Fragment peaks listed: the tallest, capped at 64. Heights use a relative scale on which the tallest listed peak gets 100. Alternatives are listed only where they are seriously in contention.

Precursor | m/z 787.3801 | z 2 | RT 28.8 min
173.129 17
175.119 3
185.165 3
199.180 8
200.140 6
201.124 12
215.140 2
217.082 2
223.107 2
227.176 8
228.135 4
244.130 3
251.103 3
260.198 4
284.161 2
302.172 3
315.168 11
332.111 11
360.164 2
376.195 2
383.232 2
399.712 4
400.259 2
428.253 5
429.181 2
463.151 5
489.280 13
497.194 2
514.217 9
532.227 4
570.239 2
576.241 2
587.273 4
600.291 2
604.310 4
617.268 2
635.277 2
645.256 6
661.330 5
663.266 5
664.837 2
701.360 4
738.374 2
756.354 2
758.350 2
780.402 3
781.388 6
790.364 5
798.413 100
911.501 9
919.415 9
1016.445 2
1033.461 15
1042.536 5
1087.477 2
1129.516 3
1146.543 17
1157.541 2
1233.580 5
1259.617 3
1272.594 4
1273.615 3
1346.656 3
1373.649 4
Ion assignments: 175.119 y1 | 489.280 y4 | 604.310 y5 | 701.360 y6 | 798.413 y7 | 399.712 y7++ | 911.501 y8 | 1042.536 y9 | 1272.594 y11 | 1373.649 y12 | 201.124 b2 | 302.172 b3 | 532.227 b5 | 663.266 b6 | 587.273 y5-NH3 | 780.402 y7-H2O | 781.388 y7-NH3 | 284.161 b3-H2O | 514.217 b5-H2O | 645.256 b6-H2O | 758.350 b7-H2O | 173.129 a2 | 635.277 a6 | 200.140 internal-NI-CO | 215.140 internal-IT | 217.082 internal-TD | 228.135 internal-NI | 315.168 internal-SNI | 332.111 internal-TDD | 463.151 internal-TDDM
Likeliest peptide: SITDDMIPPDSNIR
Match probability: 99%
Competing matches: none found
Elemental formula: C65H108N18O25S; Explained intensity: 67%; Backbone bonds with an ion: 9 of 13; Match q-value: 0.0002; Precursor neutral mass: 1572.746 Da

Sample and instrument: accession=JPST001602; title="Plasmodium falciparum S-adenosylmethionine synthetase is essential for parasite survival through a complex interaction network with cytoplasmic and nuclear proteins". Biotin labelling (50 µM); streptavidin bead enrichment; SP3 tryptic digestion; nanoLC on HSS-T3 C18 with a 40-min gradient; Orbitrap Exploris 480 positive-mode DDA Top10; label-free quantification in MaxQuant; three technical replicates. Conditions of this sample: organism: Plasmodium falciparum; strain: NF54; extract: streptavidin pull-down of biotinylated proteins; method: nanoLC-MS/MS Orbitrap Exploris 480 DDA positive mode. The digesting enzyme was trypsin. Fragmentation | HCD.